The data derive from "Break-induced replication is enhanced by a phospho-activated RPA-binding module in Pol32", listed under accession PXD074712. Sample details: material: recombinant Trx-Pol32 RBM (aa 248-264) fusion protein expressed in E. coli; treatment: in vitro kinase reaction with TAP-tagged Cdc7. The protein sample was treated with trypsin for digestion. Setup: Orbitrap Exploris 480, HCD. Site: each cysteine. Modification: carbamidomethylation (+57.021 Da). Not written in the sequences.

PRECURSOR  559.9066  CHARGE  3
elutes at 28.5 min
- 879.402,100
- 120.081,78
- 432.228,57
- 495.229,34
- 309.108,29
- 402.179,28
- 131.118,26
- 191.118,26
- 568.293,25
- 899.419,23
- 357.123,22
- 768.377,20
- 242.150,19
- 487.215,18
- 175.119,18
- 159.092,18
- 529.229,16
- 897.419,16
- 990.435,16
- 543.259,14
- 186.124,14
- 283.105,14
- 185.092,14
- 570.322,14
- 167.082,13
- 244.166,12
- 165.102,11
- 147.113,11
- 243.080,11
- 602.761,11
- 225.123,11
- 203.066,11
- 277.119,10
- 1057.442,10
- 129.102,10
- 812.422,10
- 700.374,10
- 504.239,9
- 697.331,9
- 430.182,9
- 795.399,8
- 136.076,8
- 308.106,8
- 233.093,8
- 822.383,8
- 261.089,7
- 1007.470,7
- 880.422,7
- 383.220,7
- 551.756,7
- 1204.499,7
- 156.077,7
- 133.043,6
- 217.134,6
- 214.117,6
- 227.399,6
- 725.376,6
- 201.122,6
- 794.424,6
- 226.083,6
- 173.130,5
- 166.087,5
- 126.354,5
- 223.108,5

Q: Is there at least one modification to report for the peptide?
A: Modifications to report: none.

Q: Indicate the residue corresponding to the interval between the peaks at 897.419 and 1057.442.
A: With a residue mass of 160.031, cysteine (C) with carbamidomethylation matches the gap of 160.023.

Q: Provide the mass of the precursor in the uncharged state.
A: The neutral mass is 1676.698 Da, from (m/z − 1.00728) × 3.

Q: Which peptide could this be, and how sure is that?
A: EMNVFCEAEGQAHR
Confidence: very strong, 99%

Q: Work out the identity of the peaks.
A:
* 120.08 = Imm-F
* 133.04 = Imm-C(cam)
* 175.12 = y1
* 233.09 = a2
* 243.08 = b2-H2O
* 261.09 = b2
* 357.12 = b3-H2O
* 383.22 = y3
* 529.23 = y9++
* 568.29 = y5
* 602.76 = y10++
* 697.33 = y6
* 768.38 = y7
* 879.40 = y8-H2O
* 897.42 = y8
* 1057.44 = y9
* 1204.50 = y10

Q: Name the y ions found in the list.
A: y1, y3, y5, y6, y7, y8, y9 and y10.

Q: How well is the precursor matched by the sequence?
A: Taking 559.9085 as the calculated m/z, the error equals -3.3 ppm.